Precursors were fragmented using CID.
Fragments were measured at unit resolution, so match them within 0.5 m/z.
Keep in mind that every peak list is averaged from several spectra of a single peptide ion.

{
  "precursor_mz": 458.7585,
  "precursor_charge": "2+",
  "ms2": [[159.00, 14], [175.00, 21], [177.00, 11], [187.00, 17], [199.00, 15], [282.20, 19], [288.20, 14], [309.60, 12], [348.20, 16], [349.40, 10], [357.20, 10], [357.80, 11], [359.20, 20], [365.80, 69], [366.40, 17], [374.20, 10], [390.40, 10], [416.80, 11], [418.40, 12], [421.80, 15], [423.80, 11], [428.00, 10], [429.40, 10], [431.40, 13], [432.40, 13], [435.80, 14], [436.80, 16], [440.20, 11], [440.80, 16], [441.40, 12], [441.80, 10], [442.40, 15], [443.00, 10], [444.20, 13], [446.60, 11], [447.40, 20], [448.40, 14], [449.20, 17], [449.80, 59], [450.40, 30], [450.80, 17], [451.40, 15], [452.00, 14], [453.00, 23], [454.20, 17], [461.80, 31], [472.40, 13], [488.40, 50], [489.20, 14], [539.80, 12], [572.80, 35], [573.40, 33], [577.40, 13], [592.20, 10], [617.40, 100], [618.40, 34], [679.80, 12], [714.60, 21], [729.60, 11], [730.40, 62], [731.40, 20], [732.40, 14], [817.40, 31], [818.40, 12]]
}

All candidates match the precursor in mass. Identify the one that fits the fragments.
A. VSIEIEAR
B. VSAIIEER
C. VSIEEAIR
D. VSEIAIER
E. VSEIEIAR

Selected: C, VSIEEAIR. Count of matched b and y ions: 9 for A, 5 for B, 11 for C, 8 for D and 8 for E.

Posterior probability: 99%
Marked peaks: 175.00 is y_1 +R, 288.20 is y_2 +I, 359.20 is y_3 +A, 488.40 is y_4 +E, 617.40 is y_5 +E, 730.40 is y_6 +I, 365.80 is y_6++, 817.40 is y_7 +S, 187.00 is b_2 +VS, 282.20 is b_3-H2O, 159.00 is a_2, 449.80 is precursor-H2O++, 489.20 is y_4 isotope, 618.40 is y_5 isotope, 731.40 is y_6 isotope, 818.40 is y_7 isotope